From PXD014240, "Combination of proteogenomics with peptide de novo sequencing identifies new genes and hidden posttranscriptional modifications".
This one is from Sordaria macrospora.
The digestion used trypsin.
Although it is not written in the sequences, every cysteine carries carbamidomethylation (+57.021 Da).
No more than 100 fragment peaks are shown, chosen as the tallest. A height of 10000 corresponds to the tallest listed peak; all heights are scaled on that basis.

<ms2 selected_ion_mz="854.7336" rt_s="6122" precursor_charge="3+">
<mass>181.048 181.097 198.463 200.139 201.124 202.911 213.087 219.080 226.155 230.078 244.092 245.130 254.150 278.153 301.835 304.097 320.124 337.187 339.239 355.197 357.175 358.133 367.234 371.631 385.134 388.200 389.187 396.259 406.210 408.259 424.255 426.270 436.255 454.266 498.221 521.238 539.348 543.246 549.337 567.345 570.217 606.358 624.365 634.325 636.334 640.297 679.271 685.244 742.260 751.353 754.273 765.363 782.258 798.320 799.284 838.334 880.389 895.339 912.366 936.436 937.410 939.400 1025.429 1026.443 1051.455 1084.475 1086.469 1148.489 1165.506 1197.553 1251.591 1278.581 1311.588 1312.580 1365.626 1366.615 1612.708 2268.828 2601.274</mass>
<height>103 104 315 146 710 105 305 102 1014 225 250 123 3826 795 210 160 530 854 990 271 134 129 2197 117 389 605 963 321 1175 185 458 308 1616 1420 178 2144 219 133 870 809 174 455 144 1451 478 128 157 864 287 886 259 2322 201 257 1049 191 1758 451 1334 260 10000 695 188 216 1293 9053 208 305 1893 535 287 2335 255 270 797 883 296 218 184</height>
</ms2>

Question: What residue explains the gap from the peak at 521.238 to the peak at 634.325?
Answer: The peaks are 113.087 apart, matching leucine or isoleucine (L/I) with residue mass 113.084.

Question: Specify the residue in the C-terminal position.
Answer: Lysine [K].

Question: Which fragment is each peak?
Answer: 201.12 b2; 213.09 internal PD; 230.08 internal DN; 244.09 internal QD; 245.13 internal ML; 254.15 internal PGV; 278.15 y2; 304.10 internal GDM; 320.12 internal FGD; 337.19 b4-H2O; 355.20 b4; 357.18 internal LDQ; 358.13 internal QDN; 367.23 internal LPGV; 385.13 internal GPDD; 388.20 y3-H2O; 389.19 y3-NH3; 406.21 y3; 424.26 internal PGVLG; 426.27 a5; 436.26 b5-H2O; 454.27 b5; 521.24 y4; 549.34 b6-H2O; 567.35 b6; 606.36 b7-H2O; 624.37 b7; 634.33 y5; 765.36 y6; 880.39 y7; 912.37 y16-H2O++; 937.41 y8; 1084.48 y9; 1197.55 y10; 1251.59 b13; 1311.59 y11; 1312.58 y11 iso1; 1365.63 b14

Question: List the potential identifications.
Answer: SLPGVLGPDDGQDNLFGDMLDQMK (99%)

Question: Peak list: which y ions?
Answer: y2, y3, y4, y5, y6, y7, y8, y9, y10 and y11.

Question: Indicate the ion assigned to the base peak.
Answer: The signal at m/z 937.410 is annotated y8: the last 8 residues (GDMLDQMK), charge 1+.

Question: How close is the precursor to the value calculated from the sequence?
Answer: The calculated value is m/z 854.7332, and the resulting error is +0.5 ppm.

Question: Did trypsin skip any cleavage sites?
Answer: There are none.